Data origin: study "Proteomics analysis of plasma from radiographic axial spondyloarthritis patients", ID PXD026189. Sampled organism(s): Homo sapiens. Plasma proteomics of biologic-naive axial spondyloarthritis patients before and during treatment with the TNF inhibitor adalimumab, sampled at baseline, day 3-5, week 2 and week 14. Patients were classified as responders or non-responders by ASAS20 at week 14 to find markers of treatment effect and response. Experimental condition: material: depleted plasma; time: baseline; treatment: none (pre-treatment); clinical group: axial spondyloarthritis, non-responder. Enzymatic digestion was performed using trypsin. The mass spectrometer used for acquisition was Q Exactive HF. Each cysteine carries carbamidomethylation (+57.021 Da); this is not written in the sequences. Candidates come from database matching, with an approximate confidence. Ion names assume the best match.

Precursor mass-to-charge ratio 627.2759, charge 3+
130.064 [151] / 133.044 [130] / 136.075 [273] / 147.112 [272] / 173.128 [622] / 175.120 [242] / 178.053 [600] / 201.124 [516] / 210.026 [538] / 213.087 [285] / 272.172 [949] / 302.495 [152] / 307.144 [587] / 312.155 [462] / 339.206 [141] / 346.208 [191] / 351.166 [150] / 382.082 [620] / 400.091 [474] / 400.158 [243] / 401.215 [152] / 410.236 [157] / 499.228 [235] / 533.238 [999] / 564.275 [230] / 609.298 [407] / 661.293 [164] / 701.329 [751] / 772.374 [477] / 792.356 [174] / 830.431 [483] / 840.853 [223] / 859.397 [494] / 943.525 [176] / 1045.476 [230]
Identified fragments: 147.112 is y1; 307.144 is y2; 533.238 is y4; 701.329 is y6; 351.166 is y6++; 859.397 is y8; 1045.476 is y9; 201.124 is b2; 173.128 is a2; 133.044 is imm(C(cam)); 136.075 is imm(Y)
Sequence: LSCSYSHWSAPAPQ[Deamidated]CK
Certainty: 0.98
PTMs: deamidation on Q14; Molecular formula: C81H118N22O26S2; Calculated mass: 1878.8029 Da; Precursor mass error: +1.6 ppm; Intensity explained: 39%; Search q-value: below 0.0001; Protein: C4b-binding protein alpha chain (C4BPA, P04003); Position in protein: 466-481; Taxon: Homo sapiens; Neutral mass: 1878.806 Da; Stretches of unproven order: L1-S2, C3-H7, S9-A10, P11-A12, P13-Q14